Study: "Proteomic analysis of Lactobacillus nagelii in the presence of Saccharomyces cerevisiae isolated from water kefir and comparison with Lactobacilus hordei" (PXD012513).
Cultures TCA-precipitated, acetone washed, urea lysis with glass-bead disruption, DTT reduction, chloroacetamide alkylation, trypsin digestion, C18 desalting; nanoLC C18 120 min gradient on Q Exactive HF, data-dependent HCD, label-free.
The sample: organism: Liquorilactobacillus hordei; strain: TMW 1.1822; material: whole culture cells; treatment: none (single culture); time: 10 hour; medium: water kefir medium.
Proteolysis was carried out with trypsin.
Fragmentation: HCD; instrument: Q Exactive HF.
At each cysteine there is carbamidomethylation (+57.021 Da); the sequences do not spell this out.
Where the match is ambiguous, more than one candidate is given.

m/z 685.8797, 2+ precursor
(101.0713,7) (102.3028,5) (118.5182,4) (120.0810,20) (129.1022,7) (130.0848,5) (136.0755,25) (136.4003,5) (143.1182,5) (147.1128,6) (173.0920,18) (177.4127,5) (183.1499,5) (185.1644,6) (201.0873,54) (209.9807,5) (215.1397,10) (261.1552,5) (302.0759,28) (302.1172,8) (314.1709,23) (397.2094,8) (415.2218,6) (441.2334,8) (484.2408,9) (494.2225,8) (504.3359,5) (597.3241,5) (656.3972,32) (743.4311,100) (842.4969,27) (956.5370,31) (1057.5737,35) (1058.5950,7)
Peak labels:
* 129.1022 = y1-H2O+
* 130.0848 = y1-NH3+
* 147.1128 = y1+
* 173.0920 = a2+
* 201.0873 = b2+
* 215.1397 = internal LT
* 314.1709 = b3+
* 397.2094 = b4-H2O+
* 415.2218 = b4+
* 656.3972 = y6+
* 743.4311 = y7+
* 842.4969 = y8+
* 956.5370 = y9+
* 1057.5737 = y10+
Call: AELTNVSPADLLK
Probability correct: 99%
PTMs: none
Theoretical neutral mass: 1369.7453 Da
Share of listed intensity explained: 68%
Bonds covered: 7 of 12
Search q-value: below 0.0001
Measured neutral mass: 1369.745 Da
Order taken from the database: A1-E2, P8-L12